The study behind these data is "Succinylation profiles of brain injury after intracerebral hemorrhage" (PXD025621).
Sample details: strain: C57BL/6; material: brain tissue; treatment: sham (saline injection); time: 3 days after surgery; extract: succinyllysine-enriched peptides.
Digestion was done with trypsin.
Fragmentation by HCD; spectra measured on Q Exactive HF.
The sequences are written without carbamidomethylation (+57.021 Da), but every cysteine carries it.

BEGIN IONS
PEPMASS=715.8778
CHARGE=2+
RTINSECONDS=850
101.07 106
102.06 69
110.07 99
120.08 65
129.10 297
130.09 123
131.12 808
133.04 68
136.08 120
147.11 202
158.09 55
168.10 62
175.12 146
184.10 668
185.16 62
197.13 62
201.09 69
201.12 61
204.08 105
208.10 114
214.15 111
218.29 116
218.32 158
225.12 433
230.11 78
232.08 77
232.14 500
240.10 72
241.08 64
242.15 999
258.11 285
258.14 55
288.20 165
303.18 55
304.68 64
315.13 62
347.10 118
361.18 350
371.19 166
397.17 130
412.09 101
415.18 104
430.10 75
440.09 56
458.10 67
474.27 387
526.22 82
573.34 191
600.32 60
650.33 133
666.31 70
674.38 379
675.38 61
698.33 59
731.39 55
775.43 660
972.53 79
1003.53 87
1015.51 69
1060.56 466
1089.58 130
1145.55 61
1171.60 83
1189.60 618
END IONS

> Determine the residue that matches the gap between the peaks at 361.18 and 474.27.
They sit 113.09 apart, and that matches leucine or isoleucine (L/I) (residue mass 113.08).

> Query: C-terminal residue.
Residue: arginine (R).

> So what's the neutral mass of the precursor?
1429.741 Da. Working: subtract the proton mass 1.00728 from the m/z, then multiply by 2.

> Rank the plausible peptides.
IQEGK[Succinyl]TTVIEGR
Estimated probability: 99%

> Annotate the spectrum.
242.15 -> b2 | 775.43 -> y7 | 1189.60 -> y10 | 232.14 -> y2 | 1060.56 -> y9 | 225.12 -> b2-NH3 | 474.27 -> y4 | 674.38 -> y6 | 361.18 -> y3 | 258.11 -> internal-QE | 573.34 -> y5 | 371.19 -> b3 | 175.12 -> y1 | 650.33 -> y11-H2O²⁺ | 397.17 -> internal-EGK[Succinyl]-H2O | 214.15 -> a2 | 101.07 -> immonium Q | 415.18 -> internal-EGK[Succinyl] | 1171.60 -> y10-H2O | 230.11 -> internal-QE-CO | 240.10 -> internal-QE-H2O | 102.06 -> immonium E | 315.13 -> internal-QEG | 201.12 -> internal-TV | 158.09 -> y1-NH3

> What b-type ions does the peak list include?
b2 and b3.

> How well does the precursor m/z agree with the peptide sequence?
The calculated m/z equals 715.8779; accordingly, the error equals -0.2 ppm.

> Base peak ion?
Peak at m/z 242.15, assigned b2: the first 2 residues (IQ), charge 1+.